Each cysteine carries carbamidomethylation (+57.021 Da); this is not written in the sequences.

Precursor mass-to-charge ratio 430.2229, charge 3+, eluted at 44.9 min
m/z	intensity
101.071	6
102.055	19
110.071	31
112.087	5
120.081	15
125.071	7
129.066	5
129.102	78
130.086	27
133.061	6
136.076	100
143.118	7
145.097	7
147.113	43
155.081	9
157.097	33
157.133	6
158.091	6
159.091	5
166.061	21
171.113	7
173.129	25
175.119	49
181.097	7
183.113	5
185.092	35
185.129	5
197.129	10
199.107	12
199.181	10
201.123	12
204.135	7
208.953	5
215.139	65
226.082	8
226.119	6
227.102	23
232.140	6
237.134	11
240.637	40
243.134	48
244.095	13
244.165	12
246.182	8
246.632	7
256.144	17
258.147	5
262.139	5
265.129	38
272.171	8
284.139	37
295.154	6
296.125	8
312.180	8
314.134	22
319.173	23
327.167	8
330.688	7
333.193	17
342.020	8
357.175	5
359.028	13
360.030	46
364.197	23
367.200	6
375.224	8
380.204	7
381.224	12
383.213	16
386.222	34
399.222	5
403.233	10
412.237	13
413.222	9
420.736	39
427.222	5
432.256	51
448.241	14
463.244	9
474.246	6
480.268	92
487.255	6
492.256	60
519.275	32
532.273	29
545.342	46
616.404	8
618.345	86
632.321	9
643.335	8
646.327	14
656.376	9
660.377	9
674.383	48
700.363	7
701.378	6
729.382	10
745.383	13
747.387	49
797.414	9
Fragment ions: 175.12: y1, 312.18: y2, 383.21: y3, 480.27: y4, 240.64: y4^2+, 643.34: y5, 700.36: y6, 797.41: y7, 463.24: y8^2+, 166.06: b1, 265.13: b2, 364.20: b3, 492.26: b4, 246.63: b4^2+, 295.15: b5^2+, 646.33: b6, 158.09: y1-NH3, 474.25: b4-H2O, 237.13: a2, 101.07: immonium Q, 110.07: immonium H, 112.09: immonium R-NH3, 136.08: immonium Y
Peptide: [Formyl]-HVVQPGYPAHR, fair, 75%

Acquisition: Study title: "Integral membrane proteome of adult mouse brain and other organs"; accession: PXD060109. This sample is of Mus musculus origin. Conditions of this sample: genotype: wild type; material: heart; extract: integral membrane fraction (carbonate-extracted); time: adult. The proteins underwent trypsin digestion.